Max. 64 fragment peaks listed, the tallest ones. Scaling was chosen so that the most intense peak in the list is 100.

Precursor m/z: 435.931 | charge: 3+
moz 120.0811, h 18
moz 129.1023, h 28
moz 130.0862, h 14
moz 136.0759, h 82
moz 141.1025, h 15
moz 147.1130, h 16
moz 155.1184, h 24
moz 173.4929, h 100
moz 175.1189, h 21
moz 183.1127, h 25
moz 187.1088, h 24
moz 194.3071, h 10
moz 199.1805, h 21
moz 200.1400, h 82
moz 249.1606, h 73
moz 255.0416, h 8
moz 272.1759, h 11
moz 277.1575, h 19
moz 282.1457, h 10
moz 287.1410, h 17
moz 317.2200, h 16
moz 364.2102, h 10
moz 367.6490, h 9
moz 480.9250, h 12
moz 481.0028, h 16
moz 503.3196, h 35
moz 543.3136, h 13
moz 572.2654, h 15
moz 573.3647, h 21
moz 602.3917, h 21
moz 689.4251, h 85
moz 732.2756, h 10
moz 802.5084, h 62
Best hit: NLYIISVK[+58.0055]GIK
Confidence in the match: fair, 75%
Observed mass: 1304.771 Da
Fragment matches: y1-H2O at 129.1023, y1-NH3 at 130.0862, Imm-Y at 136.0759, y1 at 147.1130, internal SV at 187.1088, a2 at 200.1400, internal LY-CO at 249.1606, internal LY at 277.1575, y3 at 317.2200, y4 at 503.3196, y5 at 602.3917, y6 at 689.4251, y7 at 802.5084

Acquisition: Organism of origin: Homo sapiens. Recorded for this sample: material: immortalized podocytes, streptavidin pulldown; treatment: BioID bait Cdc42; genotype: wild type. Proteolysis: trypsin. Measurements were performed with Orbitrap Fusion as the instrument.